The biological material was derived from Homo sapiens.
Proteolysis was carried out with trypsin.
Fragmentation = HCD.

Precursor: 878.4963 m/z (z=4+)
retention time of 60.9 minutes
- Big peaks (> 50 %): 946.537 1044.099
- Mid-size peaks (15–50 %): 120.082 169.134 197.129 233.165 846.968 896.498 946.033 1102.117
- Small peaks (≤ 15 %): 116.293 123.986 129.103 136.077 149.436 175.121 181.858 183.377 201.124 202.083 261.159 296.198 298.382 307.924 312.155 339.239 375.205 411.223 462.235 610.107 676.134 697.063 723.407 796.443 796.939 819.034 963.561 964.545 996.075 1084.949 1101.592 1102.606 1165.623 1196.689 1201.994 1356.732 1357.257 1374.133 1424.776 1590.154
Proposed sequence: LFNSPLKPLADLDPVVVTFWYRAPELLLGAR
P(correct): 90%
Runners-up: none close
Modified residues: none; Molecular formula: C168H260N40O42; Calculated mass: 3509.9439 Da; Error: +3.5 ppm; Bond coverage: 11 of 30
Fragment assignments:
175.121 → y1
796.443 → y13^2
846.968 → y14^2
896.498 → y15^2
946.033 → y16^2
1044.099 → y18^2
1101.592 → y19^2
261.159 → b2
375.205 → b3
462.235 → b4
1196.689 → b11
1424.776 → b13
233.165 → a2
169.134 → int PV-CO
197.129 → int PV
201.124 → int VT
202.083 → int NS
296.198 → int PVV
312.155 → int DPV
339.239 → int PLK
411.223 → int DPVV
120.082 → F immonium
136.077 → Y immonium
946.537 → y16^2 iso1